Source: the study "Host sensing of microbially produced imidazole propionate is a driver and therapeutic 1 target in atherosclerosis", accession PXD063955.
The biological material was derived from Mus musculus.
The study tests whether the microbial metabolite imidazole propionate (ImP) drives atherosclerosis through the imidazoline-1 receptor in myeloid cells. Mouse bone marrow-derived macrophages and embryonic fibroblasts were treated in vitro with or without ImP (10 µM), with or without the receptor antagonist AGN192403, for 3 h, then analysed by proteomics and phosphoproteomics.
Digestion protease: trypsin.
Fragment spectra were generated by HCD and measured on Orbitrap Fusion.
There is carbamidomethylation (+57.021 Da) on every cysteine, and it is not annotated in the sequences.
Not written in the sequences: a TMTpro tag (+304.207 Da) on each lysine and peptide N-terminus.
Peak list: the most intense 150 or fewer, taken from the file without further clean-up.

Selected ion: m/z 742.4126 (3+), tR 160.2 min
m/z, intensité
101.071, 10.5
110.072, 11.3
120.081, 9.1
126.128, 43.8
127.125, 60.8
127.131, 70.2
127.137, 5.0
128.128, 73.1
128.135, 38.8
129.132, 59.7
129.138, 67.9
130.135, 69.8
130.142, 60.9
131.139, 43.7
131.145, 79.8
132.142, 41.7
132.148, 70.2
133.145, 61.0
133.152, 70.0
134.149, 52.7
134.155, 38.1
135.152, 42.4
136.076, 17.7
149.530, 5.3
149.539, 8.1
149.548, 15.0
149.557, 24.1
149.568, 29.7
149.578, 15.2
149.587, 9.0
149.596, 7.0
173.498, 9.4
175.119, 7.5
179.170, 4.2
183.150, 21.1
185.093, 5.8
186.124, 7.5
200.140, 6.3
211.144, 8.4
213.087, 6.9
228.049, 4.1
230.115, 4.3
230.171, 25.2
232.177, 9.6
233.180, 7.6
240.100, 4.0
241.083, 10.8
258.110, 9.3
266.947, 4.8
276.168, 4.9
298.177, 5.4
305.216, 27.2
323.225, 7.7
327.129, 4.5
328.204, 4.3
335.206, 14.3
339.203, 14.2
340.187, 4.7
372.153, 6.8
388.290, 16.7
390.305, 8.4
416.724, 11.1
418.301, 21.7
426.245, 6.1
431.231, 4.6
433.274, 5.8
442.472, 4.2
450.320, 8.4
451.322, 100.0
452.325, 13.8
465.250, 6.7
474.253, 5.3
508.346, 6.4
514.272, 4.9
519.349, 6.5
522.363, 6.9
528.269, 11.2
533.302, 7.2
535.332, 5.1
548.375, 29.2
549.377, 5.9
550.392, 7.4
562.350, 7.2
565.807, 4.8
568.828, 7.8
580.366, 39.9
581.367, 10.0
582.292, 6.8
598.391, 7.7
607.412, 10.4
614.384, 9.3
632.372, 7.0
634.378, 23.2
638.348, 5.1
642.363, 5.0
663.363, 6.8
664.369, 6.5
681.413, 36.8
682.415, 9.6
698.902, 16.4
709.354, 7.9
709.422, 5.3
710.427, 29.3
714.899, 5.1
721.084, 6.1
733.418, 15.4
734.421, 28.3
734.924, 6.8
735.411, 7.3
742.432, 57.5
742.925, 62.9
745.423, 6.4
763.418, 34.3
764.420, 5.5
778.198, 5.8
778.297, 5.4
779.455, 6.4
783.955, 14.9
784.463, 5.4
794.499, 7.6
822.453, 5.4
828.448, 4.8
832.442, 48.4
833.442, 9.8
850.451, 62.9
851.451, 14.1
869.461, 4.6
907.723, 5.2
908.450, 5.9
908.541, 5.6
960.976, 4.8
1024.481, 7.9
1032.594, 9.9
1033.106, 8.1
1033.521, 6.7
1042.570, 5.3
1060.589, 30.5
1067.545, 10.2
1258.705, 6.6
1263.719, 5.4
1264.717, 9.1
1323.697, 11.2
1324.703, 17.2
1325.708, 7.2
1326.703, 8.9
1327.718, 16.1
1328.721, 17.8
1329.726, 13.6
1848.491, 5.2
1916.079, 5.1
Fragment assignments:
- 451.322: y1 +K
- 580.366: y2 +E
- 681.413: y3 +T
- 794.499: y4 +L
- 908.541: y5 +N
- 418.301: b1 +L
- 519.349: b2 +T
- 634.378: b3 +D
- 763.418: b4 +E
- 850.451: b5 +S
- 1060.589: b7 +PI
- 562.350: y2-H2O
- 832.442: b5-H2O
- 1042.570: b7-H2O
- 390.305: a1
- 822.453: a5
- 1032.594: a7
- 298.177: SPI internal
- 339.203: PIQ internal
- 372.153: QEN internal
- 582.292: PIQEN internal
- 101.071: imm Q
- 305.216: whole tag
- 126.128: reporter ion
- 127.125: reporter ion
- 127.131: reporter ion
- 127.137: reporter ion
- 128.128: reporter ion
- 128.135: reporter ion
- 129.132: reporter ion
- 129.138: reporter ion
- 130.135: reporter ion
- 130.142: reporter ion
- 131.139: reporter ion
- 131.145: reporter ion
- 132.142: reporter ion
- 132.148: reporter ion
- 133.145: reporter ion
- 133.152: reporter ion
- 134.149: reporter ion
- 134.155: reporter ion
- 135.152: reporter ion
- 452.325: y1 M+1
- 581.367: y2 M+1
- 682.415: y3 M+1
- 764.420: b4 M+1
- 833.442: b5-H2O M+1
- 851.451: b5 M+1
Likeliest peptide: LTDESPIQENLTEK
Certainty: 0.99
Elemental formula: C84[13C]14H163N19[15N]4O34; Calculated mass: 2224.2084 Da; Intensity explained: 61%; Bond coverage: 11 of 13; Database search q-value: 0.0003; Source protein: Telomere-associated protein RIF1 (Rif1, Q6PR54); Position in protein: 1453-1466; Species: Mus musculus